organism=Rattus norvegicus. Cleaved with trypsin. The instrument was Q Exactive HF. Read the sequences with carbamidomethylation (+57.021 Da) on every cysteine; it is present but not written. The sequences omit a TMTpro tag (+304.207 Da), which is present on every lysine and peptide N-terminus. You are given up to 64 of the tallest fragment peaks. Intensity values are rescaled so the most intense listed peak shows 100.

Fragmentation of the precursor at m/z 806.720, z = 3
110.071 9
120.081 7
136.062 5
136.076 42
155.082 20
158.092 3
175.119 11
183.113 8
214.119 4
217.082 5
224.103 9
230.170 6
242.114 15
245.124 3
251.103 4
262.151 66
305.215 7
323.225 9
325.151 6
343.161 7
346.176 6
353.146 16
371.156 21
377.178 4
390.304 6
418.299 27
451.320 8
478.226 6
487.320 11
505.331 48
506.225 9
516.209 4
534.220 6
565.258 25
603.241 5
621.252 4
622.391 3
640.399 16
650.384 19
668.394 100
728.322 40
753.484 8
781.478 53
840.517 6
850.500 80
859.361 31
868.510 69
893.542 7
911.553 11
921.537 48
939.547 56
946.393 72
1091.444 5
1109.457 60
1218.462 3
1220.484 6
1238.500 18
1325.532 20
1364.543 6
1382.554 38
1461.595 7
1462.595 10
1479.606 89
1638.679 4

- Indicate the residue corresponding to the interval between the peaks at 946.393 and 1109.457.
  A gap of 163.064 fits tyrosine (Y), residue mass 163.063.

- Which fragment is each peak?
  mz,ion
136.076,imm Y
155.082,int(PG)
158.092,y1-NH3+
175.119,y1+
217.082,int(SE)
224.103,int(PGS-H2O)
242.114,int(PGS)
245.124,y2-NH3+
251.103,int(SY)
262.151,y2+
305.215,tag ion
371.156,int(PGSE)
377.178,y3+
390.304,a1+
418.299,b1+
478.226,y4+
487.320,b2-H2O+
505.331,b2+
534.220,int(PGSEY)
565.258,y5+
621.252,int(PGSEYS)
640.399,a3+
650.384,b3-H2O+
668.394,b3+
728.322,y6+
753.484,a4+
781.478,b4+
840.517,a5+
850.500,b5-H2O+
859.361,y7+
868.510,b5+
911.553,a6+
921.537,b6-H2O+
939.547,b6+
946.393,y8+
1091.444,y9-H2O+
1109.457,y9+
1220.484,y10-H2O+
1238.500,y10+
1325.532,y11+
1364.543,y12-H2O+
1382.554,y12+
1461.595,y13-H2O+
1462.595,y13-H2O+ M+1
1479.606,y13+

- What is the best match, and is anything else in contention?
    LSYLSAPGSEYSMYSTDSR, probability 99%

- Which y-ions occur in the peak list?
  y1, y2, y3, y4, y5, y6, y7, y8, y9, y10, y11, y12 and y13.